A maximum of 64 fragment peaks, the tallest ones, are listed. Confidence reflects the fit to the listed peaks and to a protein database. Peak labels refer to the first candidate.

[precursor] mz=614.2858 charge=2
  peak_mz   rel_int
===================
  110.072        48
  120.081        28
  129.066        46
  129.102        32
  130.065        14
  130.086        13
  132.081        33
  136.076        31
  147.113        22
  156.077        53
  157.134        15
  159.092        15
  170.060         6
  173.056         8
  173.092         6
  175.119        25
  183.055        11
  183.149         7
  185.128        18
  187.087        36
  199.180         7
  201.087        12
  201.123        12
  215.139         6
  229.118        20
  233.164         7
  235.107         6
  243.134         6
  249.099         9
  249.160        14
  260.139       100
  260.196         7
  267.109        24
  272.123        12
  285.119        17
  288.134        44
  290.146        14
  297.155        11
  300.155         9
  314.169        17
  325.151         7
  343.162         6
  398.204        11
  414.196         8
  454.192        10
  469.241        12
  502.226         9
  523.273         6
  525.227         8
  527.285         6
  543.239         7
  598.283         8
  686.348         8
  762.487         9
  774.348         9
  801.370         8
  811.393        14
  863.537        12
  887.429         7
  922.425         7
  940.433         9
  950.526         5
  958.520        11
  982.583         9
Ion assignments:
156.077: y1 +H
285.119: y2 +E
398.204: y3 +L
469.241: y4 +A
598.283: y5 +E
811.393: y8 +GGV
940.433: y9 +E
288.134: b2 +TW
267.109: y2-H2O
922.425: y9-H2O
260.139: a2
300.155: VEA internal
314.169: EAL internal
343.162: EGGV internal
110.072: imm. H
159.092: imm. W
First choice: TWEGGVEALEH [0.99]
Mods: none; Elemental formula: C54H78N14O19; Precursor mass error: +0.2 ppm; Bond coverage: 7 of 10; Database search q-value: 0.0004; Cleavage: one end was not made by the enzyme

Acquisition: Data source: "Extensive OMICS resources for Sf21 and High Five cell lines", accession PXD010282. Species in the dataset: Spodoptera frugiperda and Trichoplusia ni. Recorded for this sample: strain: Sf21; material: cells; extract: tryptic peptides, high pH reversed-phase prefractionated; method: MaxQuant Andromeda peak list, HCD FTMS. The proteins were cleaved with trypsin. Processing: isotope clusters collapsed and converted to charge 1; other peaks left as measured.